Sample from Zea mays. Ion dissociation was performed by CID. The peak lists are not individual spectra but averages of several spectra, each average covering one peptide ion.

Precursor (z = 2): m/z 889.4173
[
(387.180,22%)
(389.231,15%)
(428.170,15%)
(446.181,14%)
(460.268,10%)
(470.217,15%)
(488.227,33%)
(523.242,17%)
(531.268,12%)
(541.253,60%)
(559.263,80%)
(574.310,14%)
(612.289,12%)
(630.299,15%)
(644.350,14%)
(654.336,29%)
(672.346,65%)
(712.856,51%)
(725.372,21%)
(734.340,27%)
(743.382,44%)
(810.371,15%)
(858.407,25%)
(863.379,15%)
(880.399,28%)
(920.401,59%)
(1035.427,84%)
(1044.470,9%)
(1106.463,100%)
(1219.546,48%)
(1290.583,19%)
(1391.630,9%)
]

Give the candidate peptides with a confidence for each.
SAIDTALADGEC(cam)NALEK (99%)

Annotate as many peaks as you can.
389.231 [y3], 460.268 [y4], 574.310 [y5], 734.340 [y6], 863.379 [y7], 920.401 [y8], 1035.427 [y9], 1106.463 [y10], 1219.546 [y11], 1290.583 [y12], 1391.630 [y13], 810.371 [y15^2], 387.180 [b4], 488.227 [b5], 559.263 [b6], 672.346 [b7], 743.382 [b8], 858.407 [b9], 1044.470 [b11], 470.217 [b5-18], 541.253 [b6-18], 654.336 [b7-18], 725.372 [b8-18], 531.268 [a6], 644.350 [a7], 880.399 [p-18^2]

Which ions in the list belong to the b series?
b4, b5, b6, b7, b8, b9 and b11.

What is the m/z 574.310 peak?
At m/z 574.310 the ion is y5, which denotes the last 5 residues (NALEK), charge 1+.

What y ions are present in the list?
y3, y4, y5, y6, y7, y8, y9, y10, y11, y12, y13 and y15.

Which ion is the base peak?
That peak, m/z 1106.463, is y10: the last 10 residues (ADGECNALEK), charge 1+.